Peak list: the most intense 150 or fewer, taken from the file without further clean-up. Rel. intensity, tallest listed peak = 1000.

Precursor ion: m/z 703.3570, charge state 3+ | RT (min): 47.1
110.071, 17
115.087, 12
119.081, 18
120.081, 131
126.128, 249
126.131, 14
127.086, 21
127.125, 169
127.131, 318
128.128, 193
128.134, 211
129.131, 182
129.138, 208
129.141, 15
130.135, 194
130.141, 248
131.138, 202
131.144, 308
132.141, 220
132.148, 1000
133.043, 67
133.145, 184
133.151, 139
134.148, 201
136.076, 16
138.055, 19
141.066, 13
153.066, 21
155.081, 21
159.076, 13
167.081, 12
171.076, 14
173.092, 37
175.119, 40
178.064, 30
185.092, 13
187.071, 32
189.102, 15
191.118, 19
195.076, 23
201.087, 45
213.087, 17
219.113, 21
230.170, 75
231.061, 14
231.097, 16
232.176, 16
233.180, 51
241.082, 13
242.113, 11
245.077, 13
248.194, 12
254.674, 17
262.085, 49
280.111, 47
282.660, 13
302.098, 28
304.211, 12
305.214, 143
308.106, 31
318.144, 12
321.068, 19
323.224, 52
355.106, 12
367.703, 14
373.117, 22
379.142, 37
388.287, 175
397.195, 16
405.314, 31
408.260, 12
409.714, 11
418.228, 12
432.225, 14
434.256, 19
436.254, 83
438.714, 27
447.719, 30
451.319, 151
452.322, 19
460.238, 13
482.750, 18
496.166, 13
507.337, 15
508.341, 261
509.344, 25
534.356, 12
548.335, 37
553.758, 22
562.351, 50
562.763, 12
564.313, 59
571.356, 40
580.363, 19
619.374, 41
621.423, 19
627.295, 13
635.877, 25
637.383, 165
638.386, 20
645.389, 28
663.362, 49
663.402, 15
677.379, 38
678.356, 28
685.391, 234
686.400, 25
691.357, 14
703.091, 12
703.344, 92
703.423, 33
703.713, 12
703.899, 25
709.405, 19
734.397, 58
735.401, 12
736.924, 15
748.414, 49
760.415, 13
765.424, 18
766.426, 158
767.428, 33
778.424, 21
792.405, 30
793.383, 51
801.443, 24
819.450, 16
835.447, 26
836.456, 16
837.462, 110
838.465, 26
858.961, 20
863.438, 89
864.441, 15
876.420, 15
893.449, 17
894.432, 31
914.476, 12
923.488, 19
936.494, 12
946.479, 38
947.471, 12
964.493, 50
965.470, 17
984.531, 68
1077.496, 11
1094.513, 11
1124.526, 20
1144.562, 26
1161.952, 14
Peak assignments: 120.081: Imm-F, 126.128: reporter ion, 126.131: reporter ion, 127.125: reporter ion, 127.131: reporter ion, 128.128: reporter ion, 128.134: reporter ion, 129.131: reporter ion, 129.138: reporter ion, 129.141: reporter ion, 130.135: reporter ion, 130.141: reporter ion, 131.138: reporter ion, 131.144: reporter ion, 132.141: reporter ion, 132.148: reporter ion, 133.043: Imm-C(cam), 133.145: reporter ion, 133.151: reporter ion, 134.148: reporter ion, 159.076: a2, 187.071: b2, 254.674: y2++, 302.098: b3, 305.214: cleaved tag, 367.703: b4++, 379.142: int C[+57.0215]FA, 432.225: b5++, 451.319: y1, 452.322: y1 isotope, 482.750: b6++, 508.341: y2, 509.344: y2 isotope, 553.758: b7-H2O++, 562.763: b7++, 619.374: y3-H2O, 627.295: b8-H2O++, 637.383: y3, 638.386: y3 isotope, 645.389: int K[+304.2071]ET-H2O, 663.362: int DDK[+304.2071], 663.402: int K[+304.2071]ET, 677.379: int DK[+304.2071]E, 734.397: b4, 735.401: b4 isotope, 748.414: y4-H2O, 766.426: y4, 767.428: y4 isotope, 778.424: int DK[+304.2071]ET, 792.405: int DDK[+304.2071]E, 819.450: y5-H2O, 835.447: a5, 836.456: a5 isotope, 837.462: y5, 838.465: y5 isotope, 863.438: b5, 864.441: b5 isotope, 936.494: a6, 946.479: b6-H2O, 964.493: b6, 984.531: y6, 1124.526: b7, 1144.562: y7
Candidate: ADDK[+304.2071]ETC[+57.0215]FAEEGK[+304.2071] (high)
PTMs: a TMTpro tag on K4, carbamidomethylation on C7 and a TMTpro tag on K13
Elemental formula: C77[13C]14H144N18[15N]4O32S
Theoretical neutral mass: 2107.0389 Da
Precursor error: +4.9 ppm
Share of listed intensity explained: 73%
Protein match: Albumin (ALB, P02768)
Taxon: Homo sapiens
Residues whose order the peaks leave open: A1-D2

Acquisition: Species sampled: Homo sapiens. Enzyme: trypsin. The spectra come from Orbitrap Exploris 480, and fragmentation was by HCD.